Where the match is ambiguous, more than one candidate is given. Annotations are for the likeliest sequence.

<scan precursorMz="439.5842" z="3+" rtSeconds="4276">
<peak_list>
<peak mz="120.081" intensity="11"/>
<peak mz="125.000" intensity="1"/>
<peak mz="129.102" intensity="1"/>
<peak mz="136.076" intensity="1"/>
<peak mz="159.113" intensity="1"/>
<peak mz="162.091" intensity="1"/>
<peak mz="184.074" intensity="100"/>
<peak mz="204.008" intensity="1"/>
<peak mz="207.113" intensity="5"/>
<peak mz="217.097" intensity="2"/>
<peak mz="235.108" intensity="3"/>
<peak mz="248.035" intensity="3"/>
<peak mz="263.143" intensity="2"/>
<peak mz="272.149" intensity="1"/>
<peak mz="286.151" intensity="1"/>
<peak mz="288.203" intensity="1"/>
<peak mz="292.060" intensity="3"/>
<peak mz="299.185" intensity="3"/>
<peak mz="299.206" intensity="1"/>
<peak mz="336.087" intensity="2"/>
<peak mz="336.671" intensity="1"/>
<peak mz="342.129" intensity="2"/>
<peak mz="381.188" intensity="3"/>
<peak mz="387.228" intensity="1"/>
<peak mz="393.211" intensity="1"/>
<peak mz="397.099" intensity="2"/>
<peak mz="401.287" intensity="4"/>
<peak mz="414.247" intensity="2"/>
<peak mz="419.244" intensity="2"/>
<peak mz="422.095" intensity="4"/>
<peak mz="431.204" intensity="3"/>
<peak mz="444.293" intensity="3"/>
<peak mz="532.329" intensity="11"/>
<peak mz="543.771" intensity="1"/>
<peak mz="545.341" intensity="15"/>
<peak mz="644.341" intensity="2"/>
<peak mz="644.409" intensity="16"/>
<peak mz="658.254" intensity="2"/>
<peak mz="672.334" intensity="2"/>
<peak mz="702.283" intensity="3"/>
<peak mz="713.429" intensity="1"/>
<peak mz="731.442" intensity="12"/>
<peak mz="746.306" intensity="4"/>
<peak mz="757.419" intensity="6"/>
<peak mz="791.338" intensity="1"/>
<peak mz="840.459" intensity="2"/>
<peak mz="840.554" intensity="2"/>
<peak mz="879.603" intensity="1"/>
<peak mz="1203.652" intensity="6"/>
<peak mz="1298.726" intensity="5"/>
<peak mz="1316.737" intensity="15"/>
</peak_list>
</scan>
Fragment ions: 1316.737 = precursor; 532.329 = y4; 401.287 = y3; 414.247 = b3; 672.334 = b5; 644.341 = a5; 263.143 = b4-H2O^2+; 393.211 = b6^2+; 336.671 = b5^2+; 272.149 = b4^2+; 286.151 = b2; 288.203 = y2
Suggested sequence: REKEELMLRL
Confidence: 0.90
Error: +1.9 ppm | Intensity explained: 15% | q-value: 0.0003 | Observed mass: 1315.731 Da | Residues whose order the peaks leave open: R1-E2, R9-L10

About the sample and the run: The material is from Homo sapiens. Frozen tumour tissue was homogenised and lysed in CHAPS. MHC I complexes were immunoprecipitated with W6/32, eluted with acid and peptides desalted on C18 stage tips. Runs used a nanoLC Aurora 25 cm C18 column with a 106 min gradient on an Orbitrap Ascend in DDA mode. Sample conditions: material: primary tumor tissue (colon); clinical group: colorectal adenocarcinoma; extract: HLA class I peptides (W6/32 immunoprecipitation). No protease was used to prepare these peptides. Instrument: Orbitrap Ascend.